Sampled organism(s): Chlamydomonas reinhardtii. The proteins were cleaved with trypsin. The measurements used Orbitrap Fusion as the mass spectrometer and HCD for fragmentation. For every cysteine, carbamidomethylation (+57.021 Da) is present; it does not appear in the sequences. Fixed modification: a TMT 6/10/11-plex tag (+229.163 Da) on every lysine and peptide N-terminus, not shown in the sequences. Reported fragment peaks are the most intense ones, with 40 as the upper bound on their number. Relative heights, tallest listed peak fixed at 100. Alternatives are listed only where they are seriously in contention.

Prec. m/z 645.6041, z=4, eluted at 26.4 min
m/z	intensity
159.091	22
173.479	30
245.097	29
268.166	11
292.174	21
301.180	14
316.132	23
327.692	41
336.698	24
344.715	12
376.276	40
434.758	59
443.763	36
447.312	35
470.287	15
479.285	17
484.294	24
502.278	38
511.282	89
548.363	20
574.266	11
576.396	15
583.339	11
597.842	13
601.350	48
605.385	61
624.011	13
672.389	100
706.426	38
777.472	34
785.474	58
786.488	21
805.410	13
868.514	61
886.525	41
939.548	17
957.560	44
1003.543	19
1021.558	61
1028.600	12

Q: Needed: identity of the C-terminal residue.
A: Lysine (K)

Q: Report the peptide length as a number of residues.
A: Residue count: 22.

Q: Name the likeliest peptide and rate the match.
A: AAQTALTVGSTAWAPM[+15.9949]ATGTAK, probability 99%

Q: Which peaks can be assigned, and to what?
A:
  159.091 imm W
  245.097 int. PM[+15.9949]
  316.132 int. APM[+15.9949]
  344.715 y_5-18^2+
  376.276 y_1
  447.312 y_2
  479.285 y_8-64^2+
  502.278 y_8-18^2+
  511.282 y_8^2+
  548.363 y_3
  583.339 b_4-18
  601.350 b_4
  605.385 y_4
  672.389 b_5
  706.426 y_5
  777.472 y_6
  785.474 b_6
  868.514 b_7-18
  886.525 b_7
  957.560 y_8-64
  1003.543 y_8-18
  1021.558 y_8
  1028.600 y_9-64

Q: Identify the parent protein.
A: Uncharacterized protein (CHLRE_09g392867v5, A0A2K3DCH9), residues 1765 to 1786 (shared; other genes: 1).